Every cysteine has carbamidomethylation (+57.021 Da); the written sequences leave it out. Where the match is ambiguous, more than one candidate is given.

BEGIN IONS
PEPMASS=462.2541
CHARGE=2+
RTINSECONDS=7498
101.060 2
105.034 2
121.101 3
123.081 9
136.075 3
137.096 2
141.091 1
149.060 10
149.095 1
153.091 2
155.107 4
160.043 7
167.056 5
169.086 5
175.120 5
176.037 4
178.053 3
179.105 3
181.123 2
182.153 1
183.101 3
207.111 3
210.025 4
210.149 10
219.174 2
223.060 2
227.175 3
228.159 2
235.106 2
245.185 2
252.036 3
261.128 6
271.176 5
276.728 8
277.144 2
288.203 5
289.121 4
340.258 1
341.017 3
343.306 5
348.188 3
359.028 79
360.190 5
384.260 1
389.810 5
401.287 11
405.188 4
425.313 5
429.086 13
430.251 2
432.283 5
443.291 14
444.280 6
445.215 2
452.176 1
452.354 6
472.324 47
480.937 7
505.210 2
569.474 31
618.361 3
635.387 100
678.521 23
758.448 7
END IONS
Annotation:
- y1, 175.12
- y2, 288.20
- y3, 401.29
- y4, 472.32
- y5, 635.39
- b1, 176.04
- b2, 289.12
- y2-NH3, 271.18
- y3-NH3, 384.26
- y5-NH3, 618.36
- b4-H2O, 505.21
- a2, 261.13
- immonium Y, 136.08
Possible peptides: {"[Formyl]-M[Oxidation]IYALLR": 0.90}
PTMs: formylation on the N-terminus and oxidation on M1; Molecular formula: C42H70N10O11S; Monoisotopic mass: 922.4946 Da; Share of listed intensity explained: 37%; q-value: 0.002; From protein: Uncharacterized protein (CHLRE_09g398700v5, A0A2K3DCZ6); Precursor neutral mass: 922.494 Da; Stretches of unproven order: none

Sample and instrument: Biological source: Chlamydomonas reinhardtii. The sample: material: isolated lipid droplets; treatment: nitrogen starvation; genotype: abhd1-1 knockout. Digested with trypsin. MS instrument: Q Exactive HF.